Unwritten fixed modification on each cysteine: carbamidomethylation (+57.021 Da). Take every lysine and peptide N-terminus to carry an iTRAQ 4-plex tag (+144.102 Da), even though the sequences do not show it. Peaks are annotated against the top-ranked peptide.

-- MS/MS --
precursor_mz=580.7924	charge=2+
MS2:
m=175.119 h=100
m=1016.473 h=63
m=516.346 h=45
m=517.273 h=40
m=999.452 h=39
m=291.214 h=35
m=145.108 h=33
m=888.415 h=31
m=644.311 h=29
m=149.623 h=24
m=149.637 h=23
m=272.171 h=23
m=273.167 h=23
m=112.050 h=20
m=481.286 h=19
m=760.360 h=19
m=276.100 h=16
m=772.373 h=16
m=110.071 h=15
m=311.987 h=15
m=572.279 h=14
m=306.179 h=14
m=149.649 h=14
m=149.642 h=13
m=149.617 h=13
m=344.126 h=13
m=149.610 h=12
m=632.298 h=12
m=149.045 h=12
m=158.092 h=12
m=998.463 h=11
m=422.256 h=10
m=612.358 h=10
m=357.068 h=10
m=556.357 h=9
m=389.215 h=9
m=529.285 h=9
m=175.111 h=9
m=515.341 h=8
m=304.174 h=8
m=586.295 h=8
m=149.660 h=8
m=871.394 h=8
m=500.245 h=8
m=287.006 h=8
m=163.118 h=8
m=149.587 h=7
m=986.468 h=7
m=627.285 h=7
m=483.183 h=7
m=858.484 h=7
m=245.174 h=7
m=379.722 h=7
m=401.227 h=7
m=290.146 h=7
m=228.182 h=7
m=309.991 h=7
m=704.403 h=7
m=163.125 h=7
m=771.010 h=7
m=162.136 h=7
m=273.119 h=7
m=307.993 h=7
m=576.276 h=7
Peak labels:
175.12 y1+ +R
290.15 y2+ +D
389.22 y3+ +V
517.27 y4+ +Q
632.30 y5+ +D
760.36 y6+ +Q
888.42 y7+ +Q
273.17 b1+ +Q
401.23 b2+ +Q
529.29 b3+ +Q
644.31 b4+ +D
772.37 b5+ +Q
986.47 b7+ +VD
158.09 y1-NH3+
273.12 y2-NH3+
500.25 y4-NH3+
871.39 y7-NH3+
627.29 b4-NH3+
245.17 a1+
572.28 prec-NH3++
145.11 intact tag
Rank 1: QQQDQVDR (0.99)
Mods: only the fixed ones; Elemental formula: C43[13C]3H77N16[15N]O18; Theoretical neutral mass: 1159.5703 Da; Backbone bonds with an ion: 7 of 7; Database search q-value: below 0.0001; Source protein: Non-POU domain-containing octamer-binding protein (Nono, Q99K48); Residues: 282-289; Order taken from the database: none

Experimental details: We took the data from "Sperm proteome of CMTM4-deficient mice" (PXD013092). The sample material stems from Mus musculus. Experimental condition: material: sperm; itraq mix: Cmtm4 knockout and wild type. Protein digestion was performed with trypsin. The data come from Q Exactive.